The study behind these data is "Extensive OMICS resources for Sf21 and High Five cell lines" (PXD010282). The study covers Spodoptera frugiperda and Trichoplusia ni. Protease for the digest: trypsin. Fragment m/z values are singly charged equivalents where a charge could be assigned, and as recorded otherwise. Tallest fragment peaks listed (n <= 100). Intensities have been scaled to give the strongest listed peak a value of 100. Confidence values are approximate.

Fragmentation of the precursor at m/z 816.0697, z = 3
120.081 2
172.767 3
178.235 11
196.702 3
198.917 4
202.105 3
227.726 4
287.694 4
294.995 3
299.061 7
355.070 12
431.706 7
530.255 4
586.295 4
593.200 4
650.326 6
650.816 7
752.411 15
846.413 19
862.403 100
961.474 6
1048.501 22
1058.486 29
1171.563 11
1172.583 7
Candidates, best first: {"FTTRPGGEPDIQVSVPQSSGSGSR": "strong"}
PTMs: none | Precursor error: -0.5 ppm | Bonds covered: 7 of 23 | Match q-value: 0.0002 | Species: Trichoplusia ni | Precursor neutral mass: 2445.187 Da | Stretches of unproven order: F1-E8, P9-D10, P16-R24
Ion assignments: 862.403: y(9) | 431.706: y(9)++ | 961.474: y(10) | 1048.501: y(11) | 846.413: b(8) | 1058.486: b(10) | 1171.563: b(11) | 586.295: b(11)++ | 650.326: b(12)++ | 120.081: imm F